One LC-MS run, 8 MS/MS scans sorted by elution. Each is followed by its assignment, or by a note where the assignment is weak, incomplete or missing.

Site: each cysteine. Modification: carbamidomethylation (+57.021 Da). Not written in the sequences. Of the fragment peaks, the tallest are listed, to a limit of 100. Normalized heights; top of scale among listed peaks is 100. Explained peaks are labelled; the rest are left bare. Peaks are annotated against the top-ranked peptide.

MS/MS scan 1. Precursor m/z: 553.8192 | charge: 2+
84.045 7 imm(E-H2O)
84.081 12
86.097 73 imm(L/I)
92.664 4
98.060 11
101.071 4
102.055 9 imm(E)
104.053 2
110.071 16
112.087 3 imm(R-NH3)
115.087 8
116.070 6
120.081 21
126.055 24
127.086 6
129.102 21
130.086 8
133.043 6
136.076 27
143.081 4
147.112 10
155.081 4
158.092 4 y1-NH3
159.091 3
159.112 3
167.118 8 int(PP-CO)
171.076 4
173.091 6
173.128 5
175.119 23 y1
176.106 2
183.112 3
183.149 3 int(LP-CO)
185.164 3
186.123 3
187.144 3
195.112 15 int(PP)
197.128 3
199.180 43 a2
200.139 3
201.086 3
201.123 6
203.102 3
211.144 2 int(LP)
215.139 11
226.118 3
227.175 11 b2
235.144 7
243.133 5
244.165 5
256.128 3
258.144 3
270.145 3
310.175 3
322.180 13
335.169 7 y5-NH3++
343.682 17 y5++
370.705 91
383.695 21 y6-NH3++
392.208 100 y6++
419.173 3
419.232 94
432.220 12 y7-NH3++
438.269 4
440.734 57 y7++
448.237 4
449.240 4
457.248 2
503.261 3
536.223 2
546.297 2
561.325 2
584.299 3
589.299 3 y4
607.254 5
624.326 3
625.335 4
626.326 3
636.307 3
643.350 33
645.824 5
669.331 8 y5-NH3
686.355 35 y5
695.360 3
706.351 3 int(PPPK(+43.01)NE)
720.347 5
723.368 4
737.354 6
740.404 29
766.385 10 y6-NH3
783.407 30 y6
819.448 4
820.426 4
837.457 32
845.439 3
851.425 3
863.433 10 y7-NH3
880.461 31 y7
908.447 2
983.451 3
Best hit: LLPPPK(+43.01)NER - 0.90
Calculated monoisotopic mass: 1105.6244 Da | Share of listed intensity explained: 45% | Bond coverage: 5 of 8

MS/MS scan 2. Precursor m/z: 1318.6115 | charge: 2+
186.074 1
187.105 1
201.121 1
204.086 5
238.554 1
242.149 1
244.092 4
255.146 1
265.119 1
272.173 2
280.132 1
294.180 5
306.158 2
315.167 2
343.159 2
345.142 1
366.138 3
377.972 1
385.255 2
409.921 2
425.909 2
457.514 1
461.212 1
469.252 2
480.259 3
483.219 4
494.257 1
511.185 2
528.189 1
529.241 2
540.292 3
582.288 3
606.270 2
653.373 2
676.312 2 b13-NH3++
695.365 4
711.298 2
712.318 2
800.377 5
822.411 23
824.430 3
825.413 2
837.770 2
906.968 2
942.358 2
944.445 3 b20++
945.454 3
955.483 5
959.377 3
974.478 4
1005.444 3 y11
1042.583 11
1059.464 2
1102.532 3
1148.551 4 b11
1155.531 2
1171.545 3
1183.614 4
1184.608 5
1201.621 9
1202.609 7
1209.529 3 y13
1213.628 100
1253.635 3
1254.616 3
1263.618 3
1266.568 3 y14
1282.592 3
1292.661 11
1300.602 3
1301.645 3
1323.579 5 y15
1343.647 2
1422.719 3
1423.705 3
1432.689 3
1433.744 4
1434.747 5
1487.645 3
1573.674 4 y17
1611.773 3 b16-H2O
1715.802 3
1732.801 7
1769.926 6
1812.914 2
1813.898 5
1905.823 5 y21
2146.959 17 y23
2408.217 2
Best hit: MSLRLQSSSASYGGGFGGGSCQLGGGR picked at isotope +2 - 0.90
Calculated monoisotopic mass: 2633.2075 Da | Share of listed intensity explained: 13% | Bond coverage: 9 of 26

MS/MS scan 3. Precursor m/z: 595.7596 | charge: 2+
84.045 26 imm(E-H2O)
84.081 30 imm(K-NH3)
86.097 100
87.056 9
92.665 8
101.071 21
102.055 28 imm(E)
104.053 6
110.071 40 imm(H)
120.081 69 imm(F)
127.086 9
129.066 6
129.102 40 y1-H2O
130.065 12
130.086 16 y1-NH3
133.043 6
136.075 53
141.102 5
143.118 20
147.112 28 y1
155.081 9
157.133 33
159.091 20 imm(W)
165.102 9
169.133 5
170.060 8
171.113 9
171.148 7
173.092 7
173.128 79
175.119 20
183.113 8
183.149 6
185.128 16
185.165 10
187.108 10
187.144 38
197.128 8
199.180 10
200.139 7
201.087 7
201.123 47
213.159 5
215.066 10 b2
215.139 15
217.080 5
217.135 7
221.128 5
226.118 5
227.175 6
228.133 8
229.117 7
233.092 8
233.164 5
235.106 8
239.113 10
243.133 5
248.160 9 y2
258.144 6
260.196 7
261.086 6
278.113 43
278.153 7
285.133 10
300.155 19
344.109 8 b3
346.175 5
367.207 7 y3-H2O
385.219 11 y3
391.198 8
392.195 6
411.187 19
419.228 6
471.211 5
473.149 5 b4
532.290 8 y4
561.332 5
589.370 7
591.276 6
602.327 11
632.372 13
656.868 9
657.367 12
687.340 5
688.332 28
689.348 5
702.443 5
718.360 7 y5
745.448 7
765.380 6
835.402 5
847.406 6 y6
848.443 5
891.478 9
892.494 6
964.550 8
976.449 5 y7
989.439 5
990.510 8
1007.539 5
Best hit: (+27.99)-DAEEWFHTK - 0.55

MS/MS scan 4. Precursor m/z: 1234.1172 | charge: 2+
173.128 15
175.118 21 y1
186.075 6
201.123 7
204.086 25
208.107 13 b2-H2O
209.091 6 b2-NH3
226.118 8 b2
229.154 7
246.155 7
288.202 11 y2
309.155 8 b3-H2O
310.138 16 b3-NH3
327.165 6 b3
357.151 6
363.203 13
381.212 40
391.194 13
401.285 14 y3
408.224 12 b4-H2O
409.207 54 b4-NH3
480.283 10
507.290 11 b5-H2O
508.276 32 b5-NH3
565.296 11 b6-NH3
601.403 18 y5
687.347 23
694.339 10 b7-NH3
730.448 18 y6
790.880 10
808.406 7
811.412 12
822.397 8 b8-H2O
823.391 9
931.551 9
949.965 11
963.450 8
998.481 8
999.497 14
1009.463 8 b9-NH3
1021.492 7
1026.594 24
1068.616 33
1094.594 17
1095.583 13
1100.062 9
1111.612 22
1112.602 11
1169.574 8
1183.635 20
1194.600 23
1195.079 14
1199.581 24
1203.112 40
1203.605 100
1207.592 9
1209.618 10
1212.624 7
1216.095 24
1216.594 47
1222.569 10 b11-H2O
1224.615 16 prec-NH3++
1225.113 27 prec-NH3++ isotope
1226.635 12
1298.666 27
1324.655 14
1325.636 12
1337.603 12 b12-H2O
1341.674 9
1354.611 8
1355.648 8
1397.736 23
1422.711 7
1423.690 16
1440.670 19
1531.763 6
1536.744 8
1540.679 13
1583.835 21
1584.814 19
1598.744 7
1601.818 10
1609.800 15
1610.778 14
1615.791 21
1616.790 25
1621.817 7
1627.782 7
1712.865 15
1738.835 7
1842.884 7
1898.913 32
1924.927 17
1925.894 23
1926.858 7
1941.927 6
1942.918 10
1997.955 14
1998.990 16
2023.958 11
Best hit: QPTVVGEEWVDDHSRETVILR picked at isotope +2 - 0.90
Calculated monoisotopic mass: 2464.2347 Da | Share of listed intensity explained: 22% | Bond coverage: 7 of 20

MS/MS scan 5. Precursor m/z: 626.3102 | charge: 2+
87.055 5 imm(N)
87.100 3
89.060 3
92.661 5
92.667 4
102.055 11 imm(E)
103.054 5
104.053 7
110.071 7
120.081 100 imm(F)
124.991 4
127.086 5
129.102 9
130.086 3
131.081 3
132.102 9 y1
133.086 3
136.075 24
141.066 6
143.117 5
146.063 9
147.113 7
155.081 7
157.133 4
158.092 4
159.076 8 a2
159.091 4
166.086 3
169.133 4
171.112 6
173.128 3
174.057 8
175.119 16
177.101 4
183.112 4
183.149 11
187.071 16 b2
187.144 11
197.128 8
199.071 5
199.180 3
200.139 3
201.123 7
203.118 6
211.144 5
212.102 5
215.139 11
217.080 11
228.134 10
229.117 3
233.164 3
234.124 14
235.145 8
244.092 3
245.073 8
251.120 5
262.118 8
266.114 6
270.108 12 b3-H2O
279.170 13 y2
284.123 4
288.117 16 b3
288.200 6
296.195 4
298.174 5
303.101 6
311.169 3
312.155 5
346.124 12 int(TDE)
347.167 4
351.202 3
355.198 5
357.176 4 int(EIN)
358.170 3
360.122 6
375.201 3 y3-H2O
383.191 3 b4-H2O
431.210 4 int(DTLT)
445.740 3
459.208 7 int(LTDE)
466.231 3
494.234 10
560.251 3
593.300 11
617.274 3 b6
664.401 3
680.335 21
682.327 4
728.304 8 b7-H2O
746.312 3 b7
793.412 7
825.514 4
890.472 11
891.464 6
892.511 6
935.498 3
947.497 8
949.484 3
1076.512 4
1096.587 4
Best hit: ADTLTDEINFL - 0.85
Calculated monoisotopic mass: 1250.6030 Da | Share of listed intensity explained: 32% | Bond coverage: 6 of 10

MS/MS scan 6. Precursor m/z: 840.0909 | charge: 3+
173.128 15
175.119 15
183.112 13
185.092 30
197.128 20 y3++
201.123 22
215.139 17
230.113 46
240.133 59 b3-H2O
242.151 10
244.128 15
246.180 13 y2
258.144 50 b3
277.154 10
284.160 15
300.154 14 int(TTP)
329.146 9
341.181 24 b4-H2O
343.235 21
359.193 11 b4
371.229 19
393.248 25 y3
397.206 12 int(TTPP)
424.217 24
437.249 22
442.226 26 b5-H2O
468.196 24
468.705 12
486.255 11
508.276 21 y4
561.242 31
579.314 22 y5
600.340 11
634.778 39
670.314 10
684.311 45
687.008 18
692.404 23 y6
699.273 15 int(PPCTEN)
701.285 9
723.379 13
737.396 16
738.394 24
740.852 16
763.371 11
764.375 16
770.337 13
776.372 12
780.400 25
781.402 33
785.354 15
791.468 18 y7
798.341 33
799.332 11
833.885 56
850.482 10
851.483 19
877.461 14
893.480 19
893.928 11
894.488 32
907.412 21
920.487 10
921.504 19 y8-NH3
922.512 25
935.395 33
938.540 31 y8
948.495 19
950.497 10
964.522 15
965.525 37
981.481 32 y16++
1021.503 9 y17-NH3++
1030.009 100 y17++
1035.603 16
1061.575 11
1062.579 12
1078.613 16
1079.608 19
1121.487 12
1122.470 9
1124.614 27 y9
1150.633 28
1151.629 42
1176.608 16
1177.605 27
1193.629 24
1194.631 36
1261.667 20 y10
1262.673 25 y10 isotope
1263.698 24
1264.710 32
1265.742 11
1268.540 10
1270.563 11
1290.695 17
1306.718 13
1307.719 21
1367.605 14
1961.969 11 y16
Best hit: GSLTTPPCTENVHWFVLADFVK - 0.99
Calculated monoisotopic mass: 2517.2362 Da | Share of listed intensity explained: 29% | Bond coverage: 13 of 21

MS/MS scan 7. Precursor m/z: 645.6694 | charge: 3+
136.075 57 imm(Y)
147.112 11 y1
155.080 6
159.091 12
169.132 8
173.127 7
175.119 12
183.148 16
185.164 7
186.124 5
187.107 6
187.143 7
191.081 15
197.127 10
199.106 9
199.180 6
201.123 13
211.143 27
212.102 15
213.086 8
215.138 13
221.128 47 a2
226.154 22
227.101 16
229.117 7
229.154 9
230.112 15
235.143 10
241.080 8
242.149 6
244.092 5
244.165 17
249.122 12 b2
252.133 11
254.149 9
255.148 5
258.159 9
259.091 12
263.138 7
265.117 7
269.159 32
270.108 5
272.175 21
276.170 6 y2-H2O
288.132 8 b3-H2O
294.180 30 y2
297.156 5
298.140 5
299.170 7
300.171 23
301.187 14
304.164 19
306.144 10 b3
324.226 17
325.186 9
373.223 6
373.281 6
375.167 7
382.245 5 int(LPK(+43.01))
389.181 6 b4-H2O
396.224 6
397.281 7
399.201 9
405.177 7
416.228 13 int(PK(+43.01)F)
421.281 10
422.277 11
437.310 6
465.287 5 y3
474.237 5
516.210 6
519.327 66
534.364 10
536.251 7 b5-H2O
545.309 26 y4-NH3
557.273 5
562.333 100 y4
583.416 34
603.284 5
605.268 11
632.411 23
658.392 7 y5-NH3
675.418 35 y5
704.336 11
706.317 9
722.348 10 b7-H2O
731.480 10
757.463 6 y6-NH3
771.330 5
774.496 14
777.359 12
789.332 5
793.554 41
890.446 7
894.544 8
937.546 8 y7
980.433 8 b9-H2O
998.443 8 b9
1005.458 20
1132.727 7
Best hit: TFGTFSVEEYVLPK(+43.01)FK - 0.90
Calculated monoisotopic mass: 1933.9826 Da | Share of listed intensity explained: 32% | Bond coverage: 8 of 15

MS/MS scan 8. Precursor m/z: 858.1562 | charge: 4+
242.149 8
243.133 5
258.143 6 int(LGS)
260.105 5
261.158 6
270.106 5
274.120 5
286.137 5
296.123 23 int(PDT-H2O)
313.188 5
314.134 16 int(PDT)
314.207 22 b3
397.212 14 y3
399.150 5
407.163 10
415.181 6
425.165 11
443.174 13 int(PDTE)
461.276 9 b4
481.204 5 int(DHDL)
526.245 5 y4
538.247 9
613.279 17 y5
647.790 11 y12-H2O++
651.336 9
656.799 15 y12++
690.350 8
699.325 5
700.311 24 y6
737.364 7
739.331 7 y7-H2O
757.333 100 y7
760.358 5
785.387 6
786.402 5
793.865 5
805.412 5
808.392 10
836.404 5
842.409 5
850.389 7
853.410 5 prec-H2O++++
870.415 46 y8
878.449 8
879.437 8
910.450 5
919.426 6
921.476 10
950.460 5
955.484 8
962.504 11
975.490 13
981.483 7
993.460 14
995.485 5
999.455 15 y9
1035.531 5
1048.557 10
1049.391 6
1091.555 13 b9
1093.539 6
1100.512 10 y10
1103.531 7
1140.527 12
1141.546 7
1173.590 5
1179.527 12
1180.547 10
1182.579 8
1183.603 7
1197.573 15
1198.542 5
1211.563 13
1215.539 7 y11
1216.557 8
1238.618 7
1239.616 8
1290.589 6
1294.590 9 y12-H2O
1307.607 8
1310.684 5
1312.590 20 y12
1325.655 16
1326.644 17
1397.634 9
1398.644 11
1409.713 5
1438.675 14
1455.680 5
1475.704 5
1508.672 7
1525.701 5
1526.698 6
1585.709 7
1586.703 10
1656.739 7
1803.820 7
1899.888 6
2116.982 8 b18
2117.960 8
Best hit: SLLFMQWGQIVDHDLDFAPDTELGSSEYSK picked at isotope +1 - 0.80; else SLLFMQWGQ(+0.98)IVDHDLDFAPDTELGSSEYSK - 0.05; else SLLFMQ(+0.98)WGQIVDHDLDFAPDTELGSSEYSK - 0.05

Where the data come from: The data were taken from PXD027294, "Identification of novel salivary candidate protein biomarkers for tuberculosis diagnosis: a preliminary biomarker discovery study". The sample analysed here came from Homo sapiens. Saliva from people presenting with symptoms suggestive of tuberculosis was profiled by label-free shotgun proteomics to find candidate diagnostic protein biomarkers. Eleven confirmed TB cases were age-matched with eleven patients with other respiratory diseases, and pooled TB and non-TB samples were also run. Sample conditions: material: saliva. Protease for the digest: trypsin. Precursors were fragmented using HCD; instrument: Q Exactive.